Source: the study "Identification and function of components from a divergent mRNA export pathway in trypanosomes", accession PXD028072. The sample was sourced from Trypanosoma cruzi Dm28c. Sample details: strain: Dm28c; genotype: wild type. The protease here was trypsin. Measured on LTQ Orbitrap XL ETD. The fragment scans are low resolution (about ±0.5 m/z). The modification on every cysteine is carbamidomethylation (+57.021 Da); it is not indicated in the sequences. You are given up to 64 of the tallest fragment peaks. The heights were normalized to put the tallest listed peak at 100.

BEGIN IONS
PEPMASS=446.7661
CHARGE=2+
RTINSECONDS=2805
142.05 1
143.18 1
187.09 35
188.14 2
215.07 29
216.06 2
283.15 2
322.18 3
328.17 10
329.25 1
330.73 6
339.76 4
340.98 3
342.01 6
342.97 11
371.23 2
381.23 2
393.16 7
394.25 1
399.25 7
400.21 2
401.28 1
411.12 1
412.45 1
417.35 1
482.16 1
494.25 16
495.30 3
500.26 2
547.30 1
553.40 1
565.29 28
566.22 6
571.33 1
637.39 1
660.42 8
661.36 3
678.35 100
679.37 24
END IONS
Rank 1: TILATAFR
Confidence: 99%
Close rivals: none in contention
Chemical formula: C41H69N11O11; Bonds covered: 5 of 7; Source protein: Sterol 14-alpha demethylase (CYP51, Q7Z1V1); Precursor neutral mass: 891.518 Da; Order taken from the database: T1-I2, F7-R8
Annotation: {"a2": 187.09, "b2": 215.07, "y2": 322.18, "b3": 328.17, "y6-H2O++": 330.73, "y6++": 339.76, "y3": 393.16, "y3 M+1": 394.25, "b4": 399.25, "b4 M+1": 400.21, "y4": 494.25, "y4 M+1": 495.30, "b5": 500.26, "y5": 565.29, "y5 M+1": 566.22, "y6-H2O": 660.42, "y6": 678.35, "y6 M+1": 679.37}